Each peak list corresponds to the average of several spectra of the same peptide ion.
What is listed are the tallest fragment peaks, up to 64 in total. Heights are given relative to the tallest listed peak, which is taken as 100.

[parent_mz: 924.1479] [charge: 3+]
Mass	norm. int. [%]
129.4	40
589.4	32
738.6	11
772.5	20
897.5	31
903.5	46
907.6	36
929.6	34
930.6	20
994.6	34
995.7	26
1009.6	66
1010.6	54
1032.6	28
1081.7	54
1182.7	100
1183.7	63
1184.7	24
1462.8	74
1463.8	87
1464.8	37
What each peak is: 907.6 [y(9)] | 994.6 [y(10) +S] | 1081.7 [y(11) +S] | 1182.7 [y(12) +T] | 589.4 [b(5)] | 929.6 [b(8) +NLI] | 738.6 [b(13)++] | 930.6 [b(8) iso1] | 995.7 [y(10) iso1]
Putative IDs: {"KM[Oxidation]EAINLIEDSTNITSSGHSLLGPVK": "highly likely"}
Calculated mass: 2769.4219 Da
Share of listed intensity explained: 38%
Residues whose order the peaks leave open: K1-I5, N6-I8, E9-N13, G18-K26

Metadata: Sample from Zea mays. Precursors were fragmented using HCD. Fragments were measured at unit resolution, so match them within 0.5 m/z.